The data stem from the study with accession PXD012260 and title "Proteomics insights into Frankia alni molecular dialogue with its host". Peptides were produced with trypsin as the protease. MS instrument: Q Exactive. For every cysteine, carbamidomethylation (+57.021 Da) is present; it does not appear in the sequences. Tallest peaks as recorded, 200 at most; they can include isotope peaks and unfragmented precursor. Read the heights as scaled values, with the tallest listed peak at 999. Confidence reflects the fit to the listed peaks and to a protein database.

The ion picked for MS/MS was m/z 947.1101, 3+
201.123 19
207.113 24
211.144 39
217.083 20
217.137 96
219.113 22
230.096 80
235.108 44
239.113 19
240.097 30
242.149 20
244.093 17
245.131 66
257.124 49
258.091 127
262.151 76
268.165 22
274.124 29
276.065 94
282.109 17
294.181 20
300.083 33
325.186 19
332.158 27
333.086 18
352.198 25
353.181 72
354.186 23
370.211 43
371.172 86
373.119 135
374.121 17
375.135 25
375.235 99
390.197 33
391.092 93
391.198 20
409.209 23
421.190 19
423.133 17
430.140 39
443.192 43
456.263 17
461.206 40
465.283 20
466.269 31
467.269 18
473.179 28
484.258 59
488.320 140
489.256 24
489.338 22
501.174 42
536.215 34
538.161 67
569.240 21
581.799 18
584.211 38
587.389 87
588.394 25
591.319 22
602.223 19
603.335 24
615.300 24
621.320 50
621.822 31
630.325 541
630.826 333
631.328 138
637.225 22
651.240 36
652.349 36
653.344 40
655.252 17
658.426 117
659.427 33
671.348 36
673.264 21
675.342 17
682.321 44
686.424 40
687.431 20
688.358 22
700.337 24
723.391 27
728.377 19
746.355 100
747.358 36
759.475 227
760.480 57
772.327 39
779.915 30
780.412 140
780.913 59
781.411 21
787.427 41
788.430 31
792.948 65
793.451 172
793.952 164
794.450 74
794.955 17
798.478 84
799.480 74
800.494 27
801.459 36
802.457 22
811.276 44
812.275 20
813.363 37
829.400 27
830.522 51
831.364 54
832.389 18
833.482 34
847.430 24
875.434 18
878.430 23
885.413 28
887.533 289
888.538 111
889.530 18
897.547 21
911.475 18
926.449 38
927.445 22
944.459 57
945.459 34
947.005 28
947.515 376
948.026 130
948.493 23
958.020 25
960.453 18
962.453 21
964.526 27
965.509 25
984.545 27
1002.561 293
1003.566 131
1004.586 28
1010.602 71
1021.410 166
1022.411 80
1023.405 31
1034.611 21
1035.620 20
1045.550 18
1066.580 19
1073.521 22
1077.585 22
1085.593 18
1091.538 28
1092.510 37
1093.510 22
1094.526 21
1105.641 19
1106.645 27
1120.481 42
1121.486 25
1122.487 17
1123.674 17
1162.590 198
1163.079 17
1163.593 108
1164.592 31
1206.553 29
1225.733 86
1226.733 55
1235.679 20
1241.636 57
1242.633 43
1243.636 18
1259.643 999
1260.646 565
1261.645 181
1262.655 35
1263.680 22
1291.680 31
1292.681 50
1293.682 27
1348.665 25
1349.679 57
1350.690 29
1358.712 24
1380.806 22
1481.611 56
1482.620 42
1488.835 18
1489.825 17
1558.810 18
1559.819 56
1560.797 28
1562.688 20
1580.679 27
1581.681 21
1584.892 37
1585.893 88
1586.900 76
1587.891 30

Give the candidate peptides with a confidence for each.
MISEPLCLFDCDVPCDGATAVIISR (confident, 99%)

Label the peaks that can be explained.
201.123 internal IS, 211.144 internal PL, 217.083 internal SE, 217.137 a2, 230.096 internal PC-CO, 244.093 internal DGA, 245.131 b2, 258.091 internal PC, 262.151 y2, 274.124 internal LC, 276.065 internal DC, 333.086 internal CDG, 373.119 internal PCD, 374.121 internal PCD iso1, 375.135 internal CDV, 375.235 y3, 391.092 internal DCD, 421.190 internal CLF, 423.133 internal FDC, 430.140 internal PCDG, 443.192 b4-H2O, 461.206 b4, 484.258 internal PLCL, 488.320 y4, 501.174 internal PCDGA, 536.215 internal CLFD, 538.161 internal FDCD, 581.799 y11^2, 587.389 y5, 588.394 y5 iso1, 602.223 internal PCDGAT, 621.320 y12-H2O^2, 621.822 y12-H2O^2 iso1, 630.325 y12^2, 630.826 y12^2 iso1, 631.328 internal PLCLF, 658.426 y6, 659.427 y6 iso1, 671.348 b6, 746.355 internal PLCLFD, 747.358 internal PLCLFD iso1, 759.475 y7, 760.480 y7 iso1, 813.363 b7-H2O, 887.533 y9, 888.538 y9 iso1, 926.449 b8-H2O, 927.445 b8-H2O iso1, 944.459 b8, 945.459 b8 iso1, 984.545 y10-H2O, 1002.561 y10, 1003.566 y10 iso1, 1073.521 b9-H2O, 1162.590 y11, 1163.593 y11 iso1, 1164.592 y11 iso2, 1206.553 b10, 1241.636 y12-H2O, 1242.633 y12-H2O iso1, 1243.636 y12-H2O iso2, 1259.643 y12, 1260.646 y12 iso1, 1261.645 y12 iso2, 1262.655 y12 iso3, 1358.712 y13, 1481.611 b12, 1482.620 b12 iso1, 1580.679 b13, 1581.681 b13 iso1
Looks chimeric with: QQLLWAALGAAEPPVWAHVPVIVNEK (3+), giving 257.124 b2, 370.211 b3, 390.197 y3, 798.478 y7, 897.547 y8, 1105.641 y10, 1584.892 y14